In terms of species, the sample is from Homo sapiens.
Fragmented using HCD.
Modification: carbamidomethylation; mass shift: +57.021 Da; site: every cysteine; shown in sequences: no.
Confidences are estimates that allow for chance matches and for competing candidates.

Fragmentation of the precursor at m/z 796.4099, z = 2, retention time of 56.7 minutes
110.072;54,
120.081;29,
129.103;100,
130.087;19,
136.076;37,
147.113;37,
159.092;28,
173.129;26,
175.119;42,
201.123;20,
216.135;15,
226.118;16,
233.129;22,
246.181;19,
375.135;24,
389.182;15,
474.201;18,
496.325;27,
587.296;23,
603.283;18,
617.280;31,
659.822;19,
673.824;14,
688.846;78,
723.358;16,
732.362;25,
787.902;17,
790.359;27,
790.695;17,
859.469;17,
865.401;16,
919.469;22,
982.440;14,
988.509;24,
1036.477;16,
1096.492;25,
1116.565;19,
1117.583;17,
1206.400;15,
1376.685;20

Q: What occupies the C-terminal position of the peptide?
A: Lysine, i.e. K.

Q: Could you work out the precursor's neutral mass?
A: 1590.805 Da, i.e. (m/z − 1.00728) × 2.

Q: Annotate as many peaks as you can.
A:
129.103 → y1-H2O
688.846 → y11(2+)
110.072 → Imm-H
147.113 → y1
136.076 → Imm-Y
617.280 → b10(2+)
120.081 → Imm-F
496.325 → y4
1096.492 → b9
732.362 → y12(2+)
988.509 → y8
1376.685 → y11
1116.565 → y9
246.181 → y2
130.087 → y1-NH3
859.469 → y7
787.902 → precursor-NH3(2+)
723.358 → b12(2+)
389.182 → int. PYQ
216.135 → b2
673.824 → b11(2+)

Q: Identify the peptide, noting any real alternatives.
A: KSPYQEFTDHLVK (99%)

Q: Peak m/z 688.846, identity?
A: m/z 688.846 is y11(2+): the last 11 residues (PYQEFTDHLVK), charge 2+.

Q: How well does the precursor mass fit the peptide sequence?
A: Compared with the calculated m/z (796.4094), the error amounts to +0.7 ppm.